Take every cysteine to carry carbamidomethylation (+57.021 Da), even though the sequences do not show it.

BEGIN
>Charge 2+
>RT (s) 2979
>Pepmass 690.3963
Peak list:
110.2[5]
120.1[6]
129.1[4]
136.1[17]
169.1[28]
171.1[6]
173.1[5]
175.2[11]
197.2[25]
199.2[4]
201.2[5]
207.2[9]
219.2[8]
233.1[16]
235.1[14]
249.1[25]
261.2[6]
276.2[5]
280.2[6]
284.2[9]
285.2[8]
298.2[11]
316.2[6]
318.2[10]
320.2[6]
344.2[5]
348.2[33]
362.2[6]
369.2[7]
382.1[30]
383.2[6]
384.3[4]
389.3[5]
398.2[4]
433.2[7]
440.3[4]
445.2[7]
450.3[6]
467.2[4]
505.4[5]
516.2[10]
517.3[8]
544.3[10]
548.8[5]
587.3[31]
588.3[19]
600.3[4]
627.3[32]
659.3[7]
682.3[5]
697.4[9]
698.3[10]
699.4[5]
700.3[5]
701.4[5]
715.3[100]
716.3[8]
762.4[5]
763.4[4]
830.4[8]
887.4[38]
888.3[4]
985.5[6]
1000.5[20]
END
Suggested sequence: GLIVVHPM(ox)TALGR (0.90)
Modified residues: oxidation on M8; Formula: C61H106N18O16S; Monoisotopic mass: 1378.7755 Da; Mass error: +1.9 ppm; Share of listed intensity explained: 7%; Cleavages seen: 3 of 12; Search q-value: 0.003; Observed mass: 1378.778 Da
Peak annotations:
immonium H 110.2
b2 171.1
y1 175.2
b3 284.2
y4-H2O 398.2
y10^2 548.8
b7-H2O 698.3
b7-H2O+i 699.4

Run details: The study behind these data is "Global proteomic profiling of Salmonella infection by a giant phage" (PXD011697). The sample was taken from Salmonella phage SPN3US. Recorded for this sample: material: cells; medium: M9CA medium with glucose. The proteins underwent trypsin digestion. Measurements were performed with Orbitrap Fusion Lumos as the instrument. Fragment masses are of low resolution, good to about 0.5 m/z.